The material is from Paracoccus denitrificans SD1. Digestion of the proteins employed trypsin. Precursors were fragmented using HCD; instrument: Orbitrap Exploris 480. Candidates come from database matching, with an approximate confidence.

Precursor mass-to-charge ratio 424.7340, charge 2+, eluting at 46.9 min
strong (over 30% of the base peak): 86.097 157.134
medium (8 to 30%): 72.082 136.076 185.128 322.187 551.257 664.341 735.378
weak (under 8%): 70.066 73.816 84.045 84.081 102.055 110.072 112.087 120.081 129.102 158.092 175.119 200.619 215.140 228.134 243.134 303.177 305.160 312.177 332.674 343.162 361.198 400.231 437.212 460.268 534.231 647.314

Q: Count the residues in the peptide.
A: It has 7 residues.

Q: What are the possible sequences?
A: LALNDFR
Match confidence: firm
Could also be: none in contention

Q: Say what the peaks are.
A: 86.097 = L/I immonium | 112.087 = R-NH3 immonium | 120.081 = F immonium | 157.134 = a2+ | 158.092 = y1-NH3+ | 175.119 = y1+ | 185.128 = b2+ | 228.134 = int LN | 305.160 = y2-NH3+ | 322.187 = y2+ | 332.674 = y5++ | 343.162 = int LND | 437.212 = y3+ | 534.231 = y4-NH3+ | 551.257 = y4+ | 647.314 = y5-NH3+ | 664.341 = y5+ | 735.378 = y6+

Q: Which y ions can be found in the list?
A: y1, y2, y3, y4, y5 and y6.

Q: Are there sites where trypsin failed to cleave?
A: None present.